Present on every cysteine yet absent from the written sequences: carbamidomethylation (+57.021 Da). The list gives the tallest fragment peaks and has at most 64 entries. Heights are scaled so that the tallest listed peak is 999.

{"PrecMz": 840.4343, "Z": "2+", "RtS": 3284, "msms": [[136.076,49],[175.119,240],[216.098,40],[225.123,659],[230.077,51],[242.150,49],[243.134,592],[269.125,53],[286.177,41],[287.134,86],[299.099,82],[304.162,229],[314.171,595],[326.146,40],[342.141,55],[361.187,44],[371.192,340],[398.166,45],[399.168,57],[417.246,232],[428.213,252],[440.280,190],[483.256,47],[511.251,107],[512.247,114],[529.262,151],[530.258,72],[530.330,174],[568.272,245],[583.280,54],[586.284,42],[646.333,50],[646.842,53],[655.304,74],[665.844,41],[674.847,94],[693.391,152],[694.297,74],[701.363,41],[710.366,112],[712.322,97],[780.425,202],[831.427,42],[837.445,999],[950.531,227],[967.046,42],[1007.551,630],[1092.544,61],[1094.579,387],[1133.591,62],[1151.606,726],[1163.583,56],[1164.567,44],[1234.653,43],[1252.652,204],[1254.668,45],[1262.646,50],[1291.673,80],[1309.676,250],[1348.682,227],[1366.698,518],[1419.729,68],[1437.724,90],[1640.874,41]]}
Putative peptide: [Acetyl]-SIAGGTGSGLGSYLLER
Reliability: 99%
PTMs: acetylation on the N-terminus; Formula: C72H118N20O26; Precursor error: +0.9 ppm; Intensity explained: 87%; Residues whose order the peaks leave open: S1-I2
Fragment annotation:
immonium Y 136.08
y1 175.12
internal GGT 216.10
b2-18 225.12
internal IAG 242.15
b2 243.13
a3 286.18
y2-17 287.13
y2 304.16
b3 314.17
b4 371.19
y3 417.25
b5 428.21
b6-18 511.25
b6 529.26
y4 530.33
b7-18 568.27
b7 586.28
y13-18(2+) 646.33
b8-18 655.30
y14-18(2+) 674.85
y5 693.39
y15-18(2+) 710.37
b9-18 712.32
y6 780.43
prec-18(2+) 831.43
y7 837.45
y8 950.53
y9 1007.55
y10 1094.58
y11-18 1133.59
y11 1151.61
y12-18 1234.65
y12 1252.65
y13-18 1291.67
y13 1309.68
y14-18 1348.68
y14 1366.70
y15-18 1419.73
y15 1437.72

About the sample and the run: The origin of the sample is Homo sapiens. Acquired with HCD fragmentation.